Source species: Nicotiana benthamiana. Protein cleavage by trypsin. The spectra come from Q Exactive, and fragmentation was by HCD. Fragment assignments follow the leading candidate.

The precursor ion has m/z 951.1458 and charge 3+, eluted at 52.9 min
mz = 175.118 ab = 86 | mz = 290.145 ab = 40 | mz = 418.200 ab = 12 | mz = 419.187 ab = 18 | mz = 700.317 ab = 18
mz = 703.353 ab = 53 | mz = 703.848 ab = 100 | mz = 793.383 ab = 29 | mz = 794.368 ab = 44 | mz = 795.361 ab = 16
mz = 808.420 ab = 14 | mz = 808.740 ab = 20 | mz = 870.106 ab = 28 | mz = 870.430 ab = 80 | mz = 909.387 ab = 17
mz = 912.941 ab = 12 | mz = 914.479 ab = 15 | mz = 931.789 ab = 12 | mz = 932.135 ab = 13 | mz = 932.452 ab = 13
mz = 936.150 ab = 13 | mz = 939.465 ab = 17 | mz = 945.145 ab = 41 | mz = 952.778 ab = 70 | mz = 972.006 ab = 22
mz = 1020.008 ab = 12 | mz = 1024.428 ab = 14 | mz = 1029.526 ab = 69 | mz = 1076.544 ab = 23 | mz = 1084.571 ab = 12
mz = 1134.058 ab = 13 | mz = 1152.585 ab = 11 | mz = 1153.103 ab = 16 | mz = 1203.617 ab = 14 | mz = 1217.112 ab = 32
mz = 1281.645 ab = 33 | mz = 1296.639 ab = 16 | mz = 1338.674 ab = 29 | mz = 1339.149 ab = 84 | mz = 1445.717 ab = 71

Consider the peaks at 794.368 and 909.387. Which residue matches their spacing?
The two peaks differ by 115.019; this matches aspartate (D), residue mass 115.027.

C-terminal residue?
R, arginine.

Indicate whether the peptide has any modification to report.
Yes. Present: deamidation on Q22.

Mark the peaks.
y(1) +R 175.12
y(2) +D 290.15
y(3) +Q(+0.98) 419.19
y(6) +FVE 794.37
y(7) +D 909.39
y(8) +D 1024.43
y(11) 2+ +LLR 703.85
y(15) 2+ 912.94
y(17) 2+ +TL 1020.01
y(18) 2+ +I 1076.54
y(19) 2+ +D 1134.06
y(22) 3+ +GER 870.43
b(6) 700.32
b(10) 1084.57
b(13) +FVD 1445.72
b(17) 2+ 972.01
b(18) 2+ +D 1029.53
b(20) 2+ +FV 1152.59
b(21) 2+ +E 1217.11
b(22) 2+ +Q(+0.98) 1281.65
b(23) 2+ +D 1339.15
y(20)-NH3 2+ 1203.62
y(22)-NH3 2+ 1296.64
prec-H2O 3+ 945.15

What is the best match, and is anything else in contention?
{"LEGERDITLGFVDLLRDDFVEQ(+0.98)DR": "99%"}